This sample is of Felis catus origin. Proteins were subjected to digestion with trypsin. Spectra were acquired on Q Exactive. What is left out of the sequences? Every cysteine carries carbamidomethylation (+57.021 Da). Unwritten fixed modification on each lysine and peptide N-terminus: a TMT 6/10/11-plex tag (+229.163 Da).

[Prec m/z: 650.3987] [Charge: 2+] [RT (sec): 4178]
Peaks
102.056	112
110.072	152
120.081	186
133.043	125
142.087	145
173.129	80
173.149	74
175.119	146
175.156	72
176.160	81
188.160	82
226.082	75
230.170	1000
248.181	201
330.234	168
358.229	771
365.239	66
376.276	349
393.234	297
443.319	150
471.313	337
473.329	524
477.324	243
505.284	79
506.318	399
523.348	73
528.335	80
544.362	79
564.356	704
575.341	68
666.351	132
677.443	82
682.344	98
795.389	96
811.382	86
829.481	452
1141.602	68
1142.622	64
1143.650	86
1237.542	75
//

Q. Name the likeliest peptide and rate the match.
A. QIPGMAPK
Chance of being right: 0.98

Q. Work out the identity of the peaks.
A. 230.170 is cleaved tag; 330.234 is a1; 358.229 is b1; 376.276 is y1; 443.319 is a2; 471.313 is b2; 473.329 is y2; 544.362 is y3; 829.481 is y6

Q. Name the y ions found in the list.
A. y1, y2, y3 and y6.

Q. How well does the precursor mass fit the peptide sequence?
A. Error +3.2 ppm vs. calculated m/z 650.3966.

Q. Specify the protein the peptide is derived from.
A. Ig lambda variable (A0A291NH83), residues 53 to 60 (shared; other genes: 14).

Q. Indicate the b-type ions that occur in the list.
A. b1 and b2.